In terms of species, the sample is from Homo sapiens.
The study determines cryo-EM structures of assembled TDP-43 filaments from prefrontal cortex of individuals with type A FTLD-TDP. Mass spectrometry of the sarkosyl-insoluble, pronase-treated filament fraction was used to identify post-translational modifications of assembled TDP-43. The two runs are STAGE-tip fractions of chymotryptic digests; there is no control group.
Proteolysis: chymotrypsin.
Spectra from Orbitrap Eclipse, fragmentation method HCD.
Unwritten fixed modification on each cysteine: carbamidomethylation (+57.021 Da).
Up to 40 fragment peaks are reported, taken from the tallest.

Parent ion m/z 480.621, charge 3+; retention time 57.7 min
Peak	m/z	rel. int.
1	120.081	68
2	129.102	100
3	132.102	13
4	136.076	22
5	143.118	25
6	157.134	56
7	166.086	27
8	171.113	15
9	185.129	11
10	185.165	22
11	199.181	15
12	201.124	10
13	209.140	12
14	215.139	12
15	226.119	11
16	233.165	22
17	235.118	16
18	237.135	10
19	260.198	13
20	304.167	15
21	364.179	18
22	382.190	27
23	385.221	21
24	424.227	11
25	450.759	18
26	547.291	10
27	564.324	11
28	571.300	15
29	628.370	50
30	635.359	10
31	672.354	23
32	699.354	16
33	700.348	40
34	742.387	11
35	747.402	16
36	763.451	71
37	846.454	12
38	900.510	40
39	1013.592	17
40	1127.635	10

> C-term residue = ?
F (phenylalanine).

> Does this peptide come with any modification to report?
None.

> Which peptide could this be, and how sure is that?
AIKNIHGIRTGLF (prob. 99%)

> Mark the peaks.
763.451,y7
120.081,F immonium
157.134,a2
628.370,y11++
900.510,y8
166.086,y1
143.118,GI-CO internal
450.759,y8++
1013.592,y9
171.113,GI internal
185.129,b2
564.324,y10++
1127.635,y10